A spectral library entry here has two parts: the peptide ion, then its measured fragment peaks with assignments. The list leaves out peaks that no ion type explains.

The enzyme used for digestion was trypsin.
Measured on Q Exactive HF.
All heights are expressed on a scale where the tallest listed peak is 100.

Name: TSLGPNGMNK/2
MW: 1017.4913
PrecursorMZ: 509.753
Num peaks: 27
74.061 20 a1
84.082 9 imm. K-NH3
86.097 100 imm. L/I
129.102 24 y1-H2O
130.087 3 y1-NH3
143.118 3 internal LG-CO
147.113 14 y1
161.092 35 a2
171.076 9 b2-H2O
171.113 6 internal LG
173.128 12 internal SL-CO
189.069 3 internal GM
189.087 38 b2
201.124 7 internal SL
244.131 3 y2-NH3
261.157 13 y2
269.125 3 internal GPN
284.160 21 b3-H2O
330.661 20 y6^2
359.173 9 y7^2
415.712 3 y8^2
449.218 8 y4
563.257 6 y5
660.314 31 y6
700.304 7 y7-NH3
717.336 71 y7
830.418 22 y8
Certainty: high, 99%

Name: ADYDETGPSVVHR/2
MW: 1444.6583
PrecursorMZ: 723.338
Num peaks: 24
102.056 4 imm. E
136.076 69 imm. Y
159.076 28 a2
175.120 38 y1
187.072 43 b2
245.076 11 internal DE
251.103 7 internal DY-CO
279.096 30 internal DY
312.177 36 y2
350.132 4 b3
408.140 10 internal YDE
411.247 45 y3
426.737 4 y8^2
447.148 3 b4-H2O
465.162 11 b4
482.254 4 y9-H2O^2
491.261 4 y9^2
630.301 15 y11^2
834.461 4 y8-H2O
852.468 100 y8
963.496 11 y9-H2O
981.512 34 y9
1096.544 35 y10
1259.610 13 y11
Certainty: high, 99%

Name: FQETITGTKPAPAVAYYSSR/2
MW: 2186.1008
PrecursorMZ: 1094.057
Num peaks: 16
276.133 15 b2
405.175 5 b3
488.212 5 b4-H2O
506.225 12 b4
675.315 5 y5
746.348 3 y6
784.909 6 y15^2
891.974 6 y17^2
956.493 5 y18^2
1013.505 14 y9
1085.052 12 parent-H2O^2
1181.595 100 y11
1309.703 20 y12
1467.769 24 y14
1568.807 29 y15
1911.974 4 y18
Certainty: high, 99%

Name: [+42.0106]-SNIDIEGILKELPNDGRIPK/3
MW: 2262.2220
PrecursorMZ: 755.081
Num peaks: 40
200.139 15 internal NI-CO
215.139 8 internal IE-CO
226.082 64 b2-H2O
228.134 11 internal NI
242.186 8 internal LK
243.135 8 internal IE
244.092 36 b2
244.165 11 y2
300.156 10 internal IEG
329.182 33 a3
343.162 13 internal NID
357.176 34 b3
415.181 12 internal DIEG
448.751 24 y8^2
455.175 8 b4-NH3
472.204 29 b4
570.373 37 y5
585.287 10 b5
633.863 11 y11^2
685.403 17 y6
690.409 11 y12^2
771.354 8 b7
775.459 31 y14^2
799.446 11 y7
830.976 11 y15-H2O^2
831.472 14 y15-NH3^2
839.978 29 y15^2
878.491 12 y8-H2O
879.477 11 y8-NH3
884.429 8 b8
896.501 100 y8
945.030 13 y17-H2O^2
945.530 18 y17-NH3^2
954.035 63 y17^2
997.512 15 b9
1009.584 17 y9
1010.576 17 y18^2
1138.625 21 y10
1254.658 16 b11
1266.715 10 y11
Certainty: high, 99%

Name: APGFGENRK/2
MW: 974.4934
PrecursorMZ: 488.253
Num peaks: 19
70.066 37 imm. P
84.045 15 imm. E-H2O
84.081 10 imm. K-NH3
102.056 28 imm. E
129.102 48 y1-H2O
141.102 32 a2
147.113 5 y1
169.097 17 b2
226.118 7 b3
359.170 3 internal PGFG
375.701 10 y6^2
404.209 17 y7^2
417.256 7 y3
443.730 5 y8-H2O^2
452.736 100 y8^2
546.299 3 y4
603.321 31 y5
750.387 11 y6
807.412 39 y7
Certainty: high, 99%

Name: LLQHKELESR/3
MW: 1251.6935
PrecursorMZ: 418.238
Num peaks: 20
101.071 7 imm. Q
110.072 84 imm. H
112.087 13 imm. R-NH3
158.092 7 y1-NH3
175.119 72 y1
199.181 86 a2
227.176 6 b2
262.151 61 y2
266.125 14 internal QH
266.162 16 internal HK
379.208 8 internal LQH
380.543 7 y9^3
391.193 23 y3
449.741 85 y7^2
504.278 30 y4
504.763 79 y8-H2O^2
505.261 100 y8-NH3^2
570.311 58 y9^2
633.320 50 y5
761.416 61 y6
Certainty: high, 99%